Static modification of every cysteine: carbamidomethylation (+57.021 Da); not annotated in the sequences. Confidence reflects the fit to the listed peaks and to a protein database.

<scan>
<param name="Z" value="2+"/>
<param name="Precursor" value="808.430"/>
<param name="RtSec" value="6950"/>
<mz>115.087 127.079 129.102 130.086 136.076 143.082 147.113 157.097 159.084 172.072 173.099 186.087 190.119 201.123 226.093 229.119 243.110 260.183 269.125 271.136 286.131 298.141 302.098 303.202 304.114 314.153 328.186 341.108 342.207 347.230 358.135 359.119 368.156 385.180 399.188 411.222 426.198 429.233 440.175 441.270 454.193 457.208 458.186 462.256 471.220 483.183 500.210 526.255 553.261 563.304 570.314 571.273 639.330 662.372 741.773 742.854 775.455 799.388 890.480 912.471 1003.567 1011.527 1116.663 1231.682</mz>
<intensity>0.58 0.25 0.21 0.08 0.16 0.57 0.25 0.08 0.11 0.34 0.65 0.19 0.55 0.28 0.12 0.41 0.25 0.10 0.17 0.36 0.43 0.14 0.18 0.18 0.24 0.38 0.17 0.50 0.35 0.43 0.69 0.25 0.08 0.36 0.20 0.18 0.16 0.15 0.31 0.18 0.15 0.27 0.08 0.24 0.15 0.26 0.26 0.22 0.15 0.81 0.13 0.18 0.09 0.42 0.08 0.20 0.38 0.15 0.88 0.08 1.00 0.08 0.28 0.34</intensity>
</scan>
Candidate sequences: {"(+43.01)-VGNADIIDLVTDSIK": 0.50, "none of these": 0.50}
Precursor neutral mass: 1614.845 Da
Marked peaks:
147.11: y(1) +K
347.23: y(3) +SI
462.26: y(4) +D
563.30: y(5) +T
662.37: y(6) +V
775.46: y(7) +L
890.48: y(8) +D
1003.57: y(9) +I
1231.68: y(11) +DI
143.08: b(1) +(+43.01)-V
385.18: b(4) +GNA
500.21: b(5) +D
129.10: y(1)-18
130.09: y(1)-17
368.16: b(4)-17
483.18: b(5)-17
115.09: a(1)
243.11: internal GNA
304.11: internal TDS
328.19: internal DLV
358.14: internal GNAD
429.23: internal DLVT
441.27: internal IDLV

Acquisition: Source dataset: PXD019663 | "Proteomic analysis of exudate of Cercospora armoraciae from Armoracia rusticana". The sample was prepared from Cercospora armoraciae. Conditions of this sample: material: hyphal exudate droplets; medium: potato dextrose agar; time: 20 days growth. Enzyme used for proteolysis: trypsin. Run on Orbitrap Fusion Lumos.